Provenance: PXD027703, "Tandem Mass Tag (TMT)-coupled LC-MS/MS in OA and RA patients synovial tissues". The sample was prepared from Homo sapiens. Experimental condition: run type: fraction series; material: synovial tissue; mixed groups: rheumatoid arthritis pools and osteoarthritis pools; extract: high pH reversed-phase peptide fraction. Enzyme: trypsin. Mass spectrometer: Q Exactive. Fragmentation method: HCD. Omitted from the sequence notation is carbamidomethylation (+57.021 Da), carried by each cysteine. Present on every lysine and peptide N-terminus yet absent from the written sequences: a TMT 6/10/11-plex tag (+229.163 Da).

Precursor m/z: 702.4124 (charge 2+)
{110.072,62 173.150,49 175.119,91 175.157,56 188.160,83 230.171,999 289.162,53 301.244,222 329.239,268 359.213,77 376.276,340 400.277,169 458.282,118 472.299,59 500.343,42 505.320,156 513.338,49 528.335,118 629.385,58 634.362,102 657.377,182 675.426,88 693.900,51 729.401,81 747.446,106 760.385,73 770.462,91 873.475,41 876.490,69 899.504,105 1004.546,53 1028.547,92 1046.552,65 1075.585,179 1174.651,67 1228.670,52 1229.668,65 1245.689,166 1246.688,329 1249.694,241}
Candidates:
1) VAQELEEK, 99%
Mods: only the fixed ones
Formula: C56[13C]8H108N12[15N]2O20
Calculated mass: 1402.8073 Da
Error: +2.1 ppm
Bond coverage: 7 of 7
Source protein: Apolipoprotein L1 (APOL1, O14791)
Position in protein: 374-381
Taxon: Homo sapiens
Fragment matches:
{110.072,62(?) 173.150,49(?) 175.119,91(?) 175.157,56(?) 188.160,83(?) 230.171,999(whole tag) 289.162,53(?) 301.244,222(a1) 329.239,268(b1) 359.213,77(?) 376.276,340(y1) 400.277,169(b2) 458.282,118(?) 472.299,59(?) 500.343,42(a3) 505.320,156(y2) 513.338,49(?) 528.335,118(b3) 629.385,58(a4) 634.362,102(y3) 657.377,182(b4) 675.426,88(?) 693.900,51(precursor-NH3(2+)) 729.401,81(?) 747.446,106(y4) 760.385,73(?) 770.462,91(b5) 873.475,41(?) 876.490,69(y5) 899.504,105(b6) 1004.546,53(y6) 1028.547,92(b7) 1046.552,65(?) 1075.585,179(y7) 1174.651,67(?) 1228.670,52(?) 1229.668,65(?) 1245.689,166(?) 1246.688,329(?) 1249.694,241(?)}